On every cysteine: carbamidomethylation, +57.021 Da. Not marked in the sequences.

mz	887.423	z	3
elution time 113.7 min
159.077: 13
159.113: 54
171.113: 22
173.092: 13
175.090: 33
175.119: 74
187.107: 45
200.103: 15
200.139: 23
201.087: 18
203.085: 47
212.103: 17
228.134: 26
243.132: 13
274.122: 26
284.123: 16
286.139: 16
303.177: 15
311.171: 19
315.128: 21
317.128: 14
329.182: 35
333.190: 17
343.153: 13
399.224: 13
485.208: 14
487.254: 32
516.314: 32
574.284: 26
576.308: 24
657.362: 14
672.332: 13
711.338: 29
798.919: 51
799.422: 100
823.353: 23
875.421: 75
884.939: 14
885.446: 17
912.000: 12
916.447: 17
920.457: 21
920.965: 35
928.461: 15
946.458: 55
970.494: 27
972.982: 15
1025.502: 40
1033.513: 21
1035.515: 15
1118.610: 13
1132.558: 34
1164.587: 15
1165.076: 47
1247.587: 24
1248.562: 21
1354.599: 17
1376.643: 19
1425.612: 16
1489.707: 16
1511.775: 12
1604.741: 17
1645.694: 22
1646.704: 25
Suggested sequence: SVLGLDSMLVGYANDDDAIHSPNEK
Confidence: strong
Other contenders: -
Formula: C113H178N30O42S; Theoretical neutral mass: 2659.2436 Da; Backbone bonds with an ion: 7 of 24; From protein: Peptidase, M20/M25/M40 family (SPO2597, Q5LQ96); Residues: 416-440; Protein's organism: Ruegeria pomeroyi; Precursor neutral mass: 2659.247 Da
Fragment ions:
m/z 159.113: a2
m/z 187.107: b2
m/z 487.254: y4
m/z 711.338: y6
m/z 574.284: y5
m/z 1646.704: y15+i
m/z 823.353: y15^2
m/z 1645.694: y15
m/z 1248.562: b24-H2O^2
m/z 1354.599: y12
m/z 1425.612: y13
Likely also present: MAASAADVINLDLEDSVAPSDKDSAR (3+, m/z 887.76): y1 175.119, b2 203.085, b3 274.122, y3 333.190, y5 576.308, y8 875.421, y9 946.458, y11 1132.558, y12 1247.587, y14 1489.707, y15 1604.741

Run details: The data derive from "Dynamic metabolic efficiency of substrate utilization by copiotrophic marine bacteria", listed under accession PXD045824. Species in the dataset: Alteromonas macleodii and Ruegeria pomeroyi DSS-3. The sample: strain: DSS-3; material: cells; medium: glucose + acetate. The proteins had been digested by trypsin. Acquired on Orbitrap Fusion.